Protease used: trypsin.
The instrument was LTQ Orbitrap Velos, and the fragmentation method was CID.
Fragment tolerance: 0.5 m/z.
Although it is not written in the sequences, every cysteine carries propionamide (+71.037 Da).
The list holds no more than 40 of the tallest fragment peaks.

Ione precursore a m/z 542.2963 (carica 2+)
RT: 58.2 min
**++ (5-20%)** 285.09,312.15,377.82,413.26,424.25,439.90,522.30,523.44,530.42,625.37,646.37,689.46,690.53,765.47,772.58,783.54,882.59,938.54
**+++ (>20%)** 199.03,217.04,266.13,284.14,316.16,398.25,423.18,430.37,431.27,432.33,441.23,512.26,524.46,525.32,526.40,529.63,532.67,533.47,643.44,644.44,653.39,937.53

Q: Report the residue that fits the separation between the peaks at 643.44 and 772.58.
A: Observed 129.14, residue mass 129.04, matched to glutamate (E).

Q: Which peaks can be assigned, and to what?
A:
y2-H2O	266.13
y2 or a3	284.14
b3	312.15
y3-H2O or a4	413.26
b4-H2O	423.18
y7++	430.37
y3	431.27
y3 M+1	432.33
b4	441.23
a5	512.26
b5-H2O	522.30
prec-H2O++	533.47
a6 or y5-H2O	625.37
y5	643.44
y5 M+1	644.44
b6	653.39
y6	772.58
b8	937.53
b8 M+1	938.54

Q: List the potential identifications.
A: [-17.0265]-QLSEVLFHK
How sure: very strong

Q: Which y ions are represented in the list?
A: y3, y5, y6 and y7.

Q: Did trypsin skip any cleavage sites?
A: No missed cleavages.